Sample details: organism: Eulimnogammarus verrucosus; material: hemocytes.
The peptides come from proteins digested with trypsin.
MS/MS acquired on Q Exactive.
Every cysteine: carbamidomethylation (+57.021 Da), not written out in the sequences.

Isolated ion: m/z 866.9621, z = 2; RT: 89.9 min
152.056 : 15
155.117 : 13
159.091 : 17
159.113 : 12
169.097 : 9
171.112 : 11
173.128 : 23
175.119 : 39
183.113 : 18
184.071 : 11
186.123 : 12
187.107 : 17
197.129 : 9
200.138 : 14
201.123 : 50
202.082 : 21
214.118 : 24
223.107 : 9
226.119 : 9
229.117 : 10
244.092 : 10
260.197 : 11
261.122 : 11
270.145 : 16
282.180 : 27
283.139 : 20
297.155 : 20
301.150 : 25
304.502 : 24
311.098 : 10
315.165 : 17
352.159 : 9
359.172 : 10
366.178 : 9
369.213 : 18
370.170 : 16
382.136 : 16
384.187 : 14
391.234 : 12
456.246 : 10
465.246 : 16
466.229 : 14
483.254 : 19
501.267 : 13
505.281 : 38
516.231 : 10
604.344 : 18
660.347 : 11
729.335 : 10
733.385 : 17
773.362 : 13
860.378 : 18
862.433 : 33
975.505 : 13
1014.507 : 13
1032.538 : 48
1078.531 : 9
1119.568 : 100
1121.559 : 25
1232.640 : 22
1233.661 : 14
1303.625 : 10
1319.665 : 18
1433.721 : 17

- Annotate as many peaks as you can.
  260.197 → y2 +IK
391.234 → y3 +M
505.281 → y4 +N
604.344 → y5 +V
733.385 → y6 +E
862.433 → y7 +E
975.505 → y8 +I
1032.538 → y9 +G
1119.568 → y10 +S
1232.640 → y11 +I
1319.665 → y12 +S
660.347 → y12^2
1433.721 → y13 +N
201.123 → b2 +LS
501.267 → b5 +VNS
183.113 → b2-H2O
282.180 → b3-H2O
483.254 → b5-H2O
173.128 → a2
159.113 → int SV-CO
169.097 → int SV-H2O
171.112 → int GI
184.071 → int NS-H2O
186.123 → int VN-CO
187.107 → int SV
202.082 → int NS
214.118 → int VN
229.117 → int EV
283.139 → int SVN-H2O
297.155 → int NSI-H2O
301.150 → int SVN
315.165 → int NSI
359.172 → int NMI

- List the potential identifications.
  1. LSVNSISGIEEVNMIK (confidence 99%)